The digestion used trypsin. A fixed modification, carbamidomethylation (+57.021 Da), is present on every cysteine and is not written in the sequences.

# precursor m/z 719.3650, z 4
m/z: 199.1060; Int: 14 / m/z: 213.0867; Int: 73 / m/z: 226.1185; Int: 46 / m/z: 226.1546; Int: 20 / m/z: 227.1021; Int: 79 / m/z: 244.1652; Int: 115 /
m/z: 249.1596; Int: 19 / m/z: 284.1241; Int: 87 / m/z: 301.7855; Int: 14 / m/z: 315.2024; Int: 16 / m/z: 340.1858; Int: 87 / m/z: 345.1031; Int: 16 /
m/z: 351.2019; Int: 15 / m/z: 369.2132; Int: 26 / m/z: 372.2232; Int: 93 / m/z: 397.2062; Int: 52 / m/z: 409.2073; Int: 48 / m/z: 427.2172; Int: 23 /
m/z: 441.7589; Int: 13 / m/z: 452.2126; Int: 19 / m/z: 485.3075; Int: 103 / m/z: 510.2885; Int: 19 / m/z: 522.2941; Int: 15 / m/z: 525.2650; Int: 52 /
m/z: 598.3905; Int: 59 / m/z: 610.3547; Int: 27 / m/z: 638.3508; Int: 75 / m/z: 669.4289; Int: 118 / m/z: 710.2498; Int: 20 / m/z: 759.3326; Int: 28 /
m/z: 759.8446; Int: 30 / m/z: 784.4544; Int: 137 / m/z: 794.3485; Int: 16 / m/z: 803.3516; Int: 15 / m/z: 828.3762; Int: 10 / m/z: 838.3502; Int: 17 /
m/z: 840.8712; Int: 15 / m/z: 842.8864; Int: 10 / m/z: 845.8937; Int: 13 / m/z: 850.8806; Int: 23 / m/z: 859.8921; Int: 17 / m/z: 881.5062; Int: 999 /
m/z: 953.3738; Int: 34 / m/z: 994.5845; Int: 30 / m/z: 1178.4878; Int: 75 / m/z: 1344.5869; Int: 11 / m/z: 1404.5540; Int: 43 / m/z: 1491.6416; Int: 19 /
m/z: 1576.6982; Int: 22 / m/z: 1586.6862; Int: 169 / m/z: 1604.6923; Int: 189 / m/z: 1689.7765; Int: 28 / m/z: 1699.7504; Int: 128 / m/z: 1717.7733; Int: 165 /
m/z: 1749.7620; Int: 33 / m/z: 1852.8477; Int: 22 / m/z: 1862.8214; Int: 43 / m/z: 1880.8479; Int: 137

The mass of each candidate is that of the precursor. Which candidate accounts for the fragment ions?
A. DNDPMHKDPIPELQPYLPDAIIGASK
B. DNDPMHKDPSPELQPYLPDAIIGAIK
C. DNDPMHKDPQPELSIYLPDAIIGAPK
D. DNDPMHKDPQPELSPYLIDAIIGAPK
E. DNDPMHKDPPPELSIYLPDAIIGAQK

C, i.e. DNDPMHKDPQPELSIYLPDAIIGAPK. The matched b and y ions number 4 for A, 5 for B, 18 for C, 14 for D and 5 for E.

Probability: 0.99
Interpreted peaks: y9 (881.51); b14 (1604.69); b14-H2O (1586.69); b15 (1717.77); y8 (784.45); b16 (1880.85); y7 (669.43); y2 (244.17); y5 (485.31); y4 (372.22); internal PDA (284.12); internal PEL (340.19); internal PE (227.10); b10 (1178.49); internal DP (213.09); y6 (598.39); internal LPDA (397.21); internal PQ (226.12); b16-H2O (1862.82); b8 (953.37); y10 (994.58); a15 (1689.78); b13 2+ (759.33); internal PELS (427.22); b15-NH3 2+ (850.88); a14 (1576.70); a16 (1852.85); y2-H2O (226.15); b6 (710.25); internal PQPE (452.21); internal PDAII (510.29); b7 (838.35); y3 (315.20); b3 (345.10); internal PE-CO (199.11)